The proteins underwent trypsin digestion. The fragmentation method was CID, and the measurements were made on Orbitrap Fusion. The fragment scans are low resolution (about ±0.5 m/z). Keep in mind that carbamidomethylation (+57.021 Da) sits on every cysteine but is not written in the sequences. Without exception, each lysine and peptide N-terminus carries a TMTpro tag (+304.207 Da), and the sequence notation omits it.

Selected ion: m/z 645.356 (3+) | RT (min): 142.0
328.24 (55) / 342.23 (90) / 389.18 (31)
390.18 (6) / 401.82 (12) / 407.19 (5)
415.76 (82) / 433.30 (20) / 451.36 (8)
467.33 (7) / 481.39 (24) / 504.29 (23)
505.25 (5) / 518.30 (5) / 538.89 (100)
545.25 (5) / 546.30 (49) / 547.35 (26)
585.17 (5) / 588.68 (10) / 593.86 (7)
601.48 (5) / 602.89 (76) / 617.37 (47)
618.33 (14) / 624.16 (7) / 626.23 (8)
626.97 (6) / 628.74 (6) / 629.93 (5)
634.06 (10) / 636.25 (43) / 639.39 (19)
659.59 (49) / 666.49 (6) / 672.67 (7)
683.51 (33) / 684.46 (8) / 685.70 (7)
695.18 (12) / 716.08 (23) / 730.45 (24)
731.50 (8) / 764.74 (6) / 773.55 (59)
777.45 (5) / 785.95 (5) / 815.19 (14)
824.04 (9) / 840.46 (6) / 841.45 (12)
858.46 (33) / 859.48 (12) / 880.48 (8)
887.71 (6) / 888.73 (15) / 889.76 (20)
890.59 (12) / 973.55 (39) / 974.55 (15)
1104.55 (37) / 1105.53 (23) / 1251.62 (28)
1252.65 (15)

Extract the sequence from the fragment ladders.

Precursor neutral mass is 1933.046 Da (m/z 645.356, charge state 3+).

y ladder, starting at 19.018 for water plus a proton, read from the C-terminus:
y ion 389.18: +370.16 = a stretch of undetermined residues
y ion 504.29: +115.11 = D
y ion 617.37: +113.08 = L/I
y ion 730.45: +113.08 = L/I
y ion 858.46: +128.01 = Q
y ion 973.55: +115.09 = D
y ion 1104.55: +131.00 = M
y ion 1251.62: +147.07 = F
The whole peptide (MH+) lies 682.43 above the last y ion, matching a stretch of undetermined residues

The b series is read from the N-terminus and starts from a proton (1.007):
b1 433.30: +432.29 = Q with the terminal +304.21
b2 546.30: +113.00 = L/I
b3 683.51: +137.21 = H

These singly charged ions give only part of the sequence: QLHFMDQLLD(370.16 Da). Leu and Ile weigh the same, so both are written L.

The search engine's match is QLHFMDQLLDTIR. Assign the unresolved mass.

TIR accounts for the 370.16 gap (calc. 370.233).
Whole peptide: calculated 1933.042 Da, measured 1933.046.

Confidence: 0.99
Peak annotations: 342.23: b3^2; 389.18: y3; 390.18: y3 M+1; 415.76: b4^2; 433.30: b1; 481.39: b5^2; 504.29: y4; 505.25: y4 M+1; 518.30: a2; 538.89: b6^2; 546.30: b2; 593.86: b7-H2O^2; 602.89: b7^2; 617.37: y5; 618.33: y5 M+1; 626.23: y10^2; 639.39: precursor-H2O^3; 659.59: b8^2; 666.49: b3-NH3; 683.51: b3; 684.46: b3 M+1; 695.18: y11^2; 716.08: b9^2; 730.45: y6; 731.50: y6 M+1; 773.55: b10^2; 824.04: b11^2; 840.46: y7-H2O; 841.45: y7-NH3; 858.46: y7; 859.48: y7 M+1; 880.48: b12^2; 973.55: y8; 974.55: y8 M+1; 1104.55: y9; 1105.53: y9 M+1; 1251.62: y10; 1252.65: y10 M+1